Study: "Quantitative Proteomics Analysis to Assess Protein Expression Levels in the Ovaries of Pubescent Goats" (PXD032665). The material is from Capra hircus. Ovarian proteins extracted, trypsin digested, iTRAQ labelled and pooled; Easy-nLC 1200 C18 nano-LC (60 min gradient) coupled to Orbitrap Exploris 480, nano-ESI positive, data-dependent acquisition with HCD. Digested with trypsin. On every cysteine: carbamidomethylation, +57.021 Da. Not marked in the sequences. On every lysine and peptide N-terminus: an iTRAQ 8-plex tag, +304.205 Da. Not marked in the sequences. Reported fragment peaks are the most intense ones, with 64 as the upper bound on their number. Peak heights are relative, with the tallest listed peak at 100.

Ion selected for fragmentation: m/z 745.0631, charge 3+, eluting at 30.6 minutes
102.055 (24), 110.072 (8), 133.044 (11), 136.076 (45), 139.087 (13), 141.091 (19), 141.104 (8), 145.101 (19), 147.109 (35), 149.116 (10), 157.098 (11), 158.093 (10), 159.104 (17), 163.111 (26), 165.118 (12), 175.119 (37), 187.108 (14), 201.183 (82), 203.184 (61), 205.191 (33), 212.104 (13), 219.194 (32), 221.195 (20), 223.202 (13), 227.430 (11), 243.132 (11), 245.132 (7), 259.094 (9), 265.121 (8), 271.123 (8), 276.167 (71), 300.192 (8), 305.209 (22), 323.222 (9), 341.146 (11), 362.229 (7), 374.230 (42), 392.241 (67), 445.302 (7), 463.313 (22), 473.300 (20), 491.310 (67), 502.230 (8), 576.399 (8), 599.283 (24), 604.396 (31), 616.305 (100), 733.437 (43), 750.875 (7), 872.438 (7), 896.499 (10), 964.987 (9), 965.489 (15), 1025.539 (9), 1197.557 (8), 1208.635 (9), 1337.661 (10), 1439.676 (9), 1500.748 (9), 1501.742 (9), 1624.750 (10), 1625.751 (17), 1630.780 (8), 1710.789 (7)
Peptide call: SVIEYECKPNETR [0.99]
Modified residues: only the fixed ones
Monoisotopic mass: 2232.1670 Da
Precursor error: +0.2 ppm
Matched intensity: 51%
Cleavages seen: 9 of 12
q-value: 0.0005
Protein: CB1 cannabinoid receptor-interacting protein 1 (CNRIP1, A0A452EYK4)
Residues: 141-153
Order taken from the database: C7-K8, P9-E11
Annotation:
102.055 24 Imm-E
110.072 8 ?
133.044 11 Imm-C(cam)
136.076 45 Imm-Y
139.087 13 ?
141.091 19 ?
141.104 8 ?
145.101 19 ?
147.109 35 ?
149.116 10 ?
157.098 11 ?
158.093 10 y1-NH3
159.104 17 ?
163.111 26 ?
165.118 12 ?
175.119 37 y1
187.108 14 ?
201.183 82 ?
203.184 61 ?
205.191 33 ?
212.104 13 int. PN
219.194 32 ?
221.195 20 ?
223.202 13 ?
227.430 11 ?
243.132 11 int. IE
245.132 7 ?
259.094 9 ?
265.121 8 ?
271.123 8 ?
276.167 71 y2
300.192 8 ?
305.209 22 ?
323.222 9 ?
341.146 11 int. PNE
362.229 7 ?
374.230 42 ?
392.241 67 b1
445.302 7 ?
463.313 22 a2
473.300 20 b2-H2O
491.310 67 b2
502.230 8 y4-NH3
576.399 8 a3
599.283 24 y5-NH3
604.396 31 b3
616.305 100 y5
733.437 43 b4
750.875 7 y9++
872.438 7 ?
896.499 10 b5
964.987 9 ?
965.489 15 ?
1025.539 9 b6
1197.557 8 ?
1208.635 9 y7
1337.661 10 y8
1439.676 9 ?
1500.748 9 y9
1501.742 9 y9 isotope
1624.750 10 ?
1625.751 17 ?
1630.780 8 ?
1710.789 7 ?